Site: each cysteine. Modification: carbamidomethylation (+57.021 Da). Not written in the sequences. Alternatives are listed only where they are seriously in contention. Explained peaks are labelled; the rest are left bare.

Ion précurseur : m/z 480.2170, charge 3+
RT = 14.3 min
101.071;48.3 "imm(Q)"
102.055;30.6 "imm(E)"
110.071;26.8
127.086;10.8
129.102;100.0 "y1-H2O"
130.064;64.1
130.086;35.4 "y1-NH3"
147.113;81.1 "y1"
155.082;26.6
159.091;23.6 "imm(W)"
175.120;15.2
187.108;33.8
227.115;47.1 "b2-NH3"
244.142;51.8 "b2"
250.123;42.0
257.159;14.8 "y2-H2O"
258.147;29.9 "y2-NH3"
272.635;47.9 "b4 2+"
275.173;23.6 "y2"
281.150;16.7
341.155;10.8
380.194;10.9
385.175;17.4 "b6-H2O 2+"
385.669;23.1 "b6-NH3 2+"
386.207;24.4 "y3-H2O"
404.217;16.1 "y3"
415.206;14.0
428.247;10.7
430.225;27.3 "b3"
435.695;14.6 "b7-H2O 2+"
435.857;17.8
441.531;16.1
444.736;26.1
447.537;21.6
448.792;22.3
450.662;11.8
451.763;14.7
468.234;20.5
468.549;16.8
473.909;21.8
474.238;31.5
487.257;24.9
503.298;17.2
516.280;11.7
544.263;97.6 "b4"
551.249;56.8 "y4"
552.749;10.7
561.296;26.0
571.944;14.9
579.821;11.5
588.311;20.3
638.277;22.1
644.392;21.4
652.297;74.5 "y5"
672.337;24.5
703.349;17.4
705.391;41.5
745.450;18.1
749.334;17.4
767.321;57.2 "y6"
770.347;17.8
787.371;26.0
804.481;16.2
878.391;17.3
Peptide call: SRWNQDTM[Oxidation]EQK (secure, 99%)
Mods: oxidation on M8
Elemental formula: C58H91N19O22S
Precursor error: -1.0 ppm
Intensity explained: 52%
From protein: Splicing factor 1 (SF1, Q15637)
Protein positions: 20-30
Measured neutral mass: 1437.629 Da

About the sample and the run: This one is from Homo sapiens. Proteolysis was carried out with trypsin. Peptide fragmentation: HCD.